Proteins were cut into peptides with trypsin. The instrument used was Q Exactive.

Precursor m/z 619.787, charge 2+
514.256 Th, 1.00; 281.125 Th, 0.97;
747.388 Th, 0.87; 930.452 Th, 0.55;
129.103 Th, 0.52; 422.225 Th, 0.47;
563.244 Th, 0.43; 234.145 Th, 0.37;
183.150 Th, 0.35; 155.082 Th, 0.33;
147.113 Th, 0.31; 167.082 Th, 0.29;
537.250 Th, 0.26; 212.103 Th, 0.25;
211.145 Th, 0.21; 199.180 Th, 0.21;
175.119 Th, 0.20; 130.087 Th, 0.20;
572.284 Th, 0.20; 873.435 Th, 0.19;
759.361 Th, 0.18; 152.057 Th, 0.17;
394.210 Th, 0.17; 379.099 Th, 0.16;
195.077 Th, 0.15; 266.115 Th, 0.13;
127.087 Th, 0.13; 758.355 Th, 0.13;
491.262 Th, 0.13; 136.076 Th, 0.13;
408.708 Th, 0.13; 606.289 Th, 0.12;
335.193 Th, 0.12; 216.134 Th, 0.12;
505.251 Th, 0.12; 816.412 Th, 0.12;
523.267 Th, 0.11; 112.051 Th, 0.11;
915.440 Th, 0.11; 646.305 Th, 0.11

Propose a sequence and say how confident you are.
#1 LPGGS[Phospho]PLDSTSK (confidence 0.99)

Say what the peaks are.
127.09 internal PG-CO, 129.10 y1-H2O, 130.09 y1-NH3, 147.11 y1, 155.08 internal PG, 183.15 a2, 211.15 b2, 212.10 internal PGG, 216.13 y2-H2O, 234.15 y2, 335.19 y3, 379.10 internal PGGS[Phospho], 394.21 b5-H3PO4, 408.71 y8-H3PO4²⁺, 422.23 y4, 491.26 b6-H3PO4, 514.26 y11-H3PO4²⁺, 537.25 y5, 563.24 y11²⁺, 747.39 y7, 816.41 y8-H3PO4, 873.44 y9-H3PO4, 930.45 y10-H3PO4

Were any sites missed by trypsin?
There are none.

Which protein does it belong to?
Elongation factor 2 (cot-3, Q96X45), residues 805 to 816.

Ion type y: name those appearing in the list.
y1, y2, y3, y4, y5, y7 and y11.

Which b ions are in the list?
b2.